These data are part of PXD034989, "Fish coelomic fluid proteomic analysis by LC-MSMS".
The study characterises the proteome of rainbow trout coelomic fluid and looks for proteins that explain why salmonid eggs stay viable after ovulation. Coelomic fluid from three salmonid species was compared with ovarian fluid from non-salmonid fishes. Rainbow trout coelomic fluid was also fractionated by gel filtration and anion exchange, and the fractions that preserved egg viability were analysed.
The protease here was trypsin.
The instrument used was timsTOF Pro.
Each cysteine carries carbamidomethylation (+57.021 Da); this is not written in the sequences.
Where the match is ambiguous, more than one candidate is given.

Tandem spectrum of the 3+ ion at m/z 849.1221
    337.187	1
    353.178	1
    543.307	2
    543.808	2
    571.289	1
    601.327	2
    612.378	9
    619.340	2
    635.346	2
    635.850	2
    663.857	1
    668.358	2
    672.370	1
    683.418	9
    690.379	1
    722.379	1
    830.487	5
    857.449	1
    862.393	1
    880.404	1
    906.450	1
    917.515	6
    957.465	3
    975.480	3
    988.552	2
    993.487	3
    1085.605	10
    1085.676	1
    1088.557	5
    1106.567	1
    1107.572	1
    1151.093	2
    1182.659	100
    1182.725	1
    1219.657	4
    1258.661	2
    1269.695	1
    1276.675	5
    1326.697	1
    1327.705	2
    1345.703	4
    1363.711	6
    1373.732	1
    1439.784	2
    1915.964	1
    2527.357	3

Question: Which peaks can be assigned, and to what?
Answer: internal SPPA 353.178, y_10^2+ 543.307, internal PPASFA 571.289, b_6-H2O 601.327, y_5 612.378, b_6 619.340, y_12^2+ 635.346, y_12^2+ 13C 635.850, y_13^2+ 663.857, b_7-H2O 672.370, y_6 683.418, b_7 690.379, y_7 830.487, b_9 906.450, y_8 917.515, b_10-H2O 975.480, y_9 988.552, b_10 993.487, y_10 1085.605, b_11-H2O 1088.557, b_11 1106.567, y_22-H2O^2+ 1107.572, y_23-H2O^2+ 1151.093, y_11 1182.659, b_12 1219.657, b_13-H2O 1258.661, y_12 1269.695, b_13 1276.675, y_13 1326.697, y_13 13C 1327.705, b_14-H2O 1345.703, b_14 1363.711, y_14 1439.784, b_20-H2O 1915.964

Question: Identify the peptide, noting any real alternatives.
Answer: LLSGFTADTSLLGSPPASFAPLVQR [very high, 99%]

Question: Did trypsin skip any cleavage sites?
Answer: No missed sites.

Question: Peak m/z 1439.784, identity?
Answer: The peak at m/z 1439.784 belongs to y_14, i.e. the last 14 residues (LGSPPASFAPLVQR), charge 1+.

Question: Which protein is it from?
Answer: Alpha-2-macroglobulin-like protein 1 (A0A8C2I1S8, Cyprinus carpio), residues 1363 to 1387 (not unique: other genes encoding it, 1).

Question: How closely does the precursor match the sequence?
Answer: Referenced to the computed m/z of 849.1269, the error is -5.6 ppm.